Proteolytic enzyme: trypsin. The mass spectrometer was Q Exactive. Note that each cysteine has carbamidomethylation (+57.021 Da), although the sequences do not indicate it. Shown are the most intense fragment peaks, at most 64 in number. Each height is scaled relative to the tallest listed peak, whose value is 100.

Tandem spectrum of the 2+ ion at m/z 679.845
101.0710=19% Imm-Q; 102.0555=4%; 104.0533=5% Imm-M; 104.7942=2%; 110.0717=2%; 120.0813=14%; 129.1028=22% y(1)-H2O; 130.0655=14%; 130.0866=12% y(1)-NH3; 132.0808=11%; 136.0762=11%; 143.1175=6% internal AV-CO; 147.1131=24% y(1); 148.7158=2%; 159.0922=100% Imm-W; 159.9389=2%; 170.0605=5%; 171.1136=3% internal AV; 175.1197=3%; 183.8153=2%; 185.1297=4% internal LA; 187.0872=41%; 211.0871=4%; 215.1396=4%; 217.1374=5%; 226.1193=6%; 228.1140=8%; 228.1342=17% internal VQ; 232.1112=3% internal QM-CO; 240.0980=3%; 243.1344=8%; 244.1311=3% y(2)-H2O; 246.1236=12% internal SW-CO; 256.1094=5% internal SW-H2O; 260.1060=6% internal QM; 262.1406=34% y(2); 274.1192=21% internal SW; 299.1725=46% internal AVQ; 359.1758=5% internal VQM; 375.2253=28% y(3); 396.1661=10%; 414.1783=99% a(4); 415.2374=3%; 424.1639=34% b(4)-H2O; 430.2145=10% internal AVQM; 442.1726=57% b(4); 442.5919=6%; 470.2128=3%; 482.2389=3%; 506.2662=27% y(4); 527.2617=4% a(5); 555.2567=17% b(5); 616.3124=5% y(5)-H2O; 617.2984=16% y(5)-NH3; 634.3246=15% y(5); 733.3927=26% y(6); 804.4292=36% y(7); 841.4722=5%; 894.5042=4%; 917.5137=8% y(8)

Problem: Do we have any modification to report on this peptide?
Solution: Yes, it has cyclisation to pyroglutamate on the N-terminus.

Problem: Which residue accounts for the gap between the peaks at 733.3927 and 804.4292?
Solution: The residue matching the gap of 71.0365 is alanine (A), residue mass 71.0371.

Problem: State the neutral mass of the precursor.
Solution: By the relation M = (m/z − 1.00728) × 2, M is 1357.675 Da.

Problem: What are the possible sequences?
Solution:
* [Gln->pyro-Glu]-QGSWLAVQMLDK (0.99)